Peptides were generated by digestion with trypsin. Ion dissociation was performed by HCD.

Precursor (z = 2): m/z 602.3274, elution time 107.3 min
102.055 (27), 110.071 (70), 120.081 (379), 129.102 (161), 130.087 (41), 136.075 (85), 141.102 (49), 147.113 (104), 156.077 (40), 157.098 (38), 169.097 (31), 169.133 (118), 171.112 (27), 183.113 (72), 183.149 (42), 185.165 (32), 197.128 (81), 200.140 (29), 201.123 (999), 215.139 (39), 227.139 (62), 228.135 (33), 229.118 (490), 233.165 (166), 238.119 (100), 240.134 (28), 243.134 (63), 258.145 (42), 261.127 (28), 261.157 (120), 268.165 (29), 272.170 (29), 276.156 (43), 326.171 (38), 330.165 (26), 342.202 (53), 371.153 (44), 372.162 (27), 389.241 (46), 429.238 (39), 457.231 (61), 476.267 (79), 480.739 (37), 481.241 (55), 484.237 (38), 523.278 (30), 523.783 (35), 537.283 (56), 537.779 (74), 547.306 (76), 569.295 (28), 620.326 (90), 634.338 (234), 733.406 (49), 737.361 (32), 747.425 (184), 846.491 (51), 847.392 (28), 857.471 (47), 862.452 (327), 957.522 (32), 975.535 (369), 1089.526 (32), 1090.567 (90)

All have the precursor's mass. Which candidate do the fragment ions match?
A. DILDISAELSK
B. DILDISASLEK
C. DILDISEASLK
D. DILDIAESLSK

B (DILDISASLEK). The counts of b and y ions that match are 10 for A, 12 for B, 9 for C and 8 for D.

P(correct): 99%
Fragment matches: imm E 102.055; y(1)-H2O 129.102; y(1)-NH3 130.087; y(1) 147.113; a(2) 201.123; internal LE-CO 215.139; b(2) 229.118; internal LE 243.134; y(2)-H2O 258.145; y(2) 276.156; internal SLE 330.165; b(3) 342.202; y(3) 389.241; b(4) 457.231; y(4) 476.267; y(5) 547.306; y(6) 634.338; y(7) 747.425; y(8) 862.452; y(9)-H2O 957.522; y(9) 975.535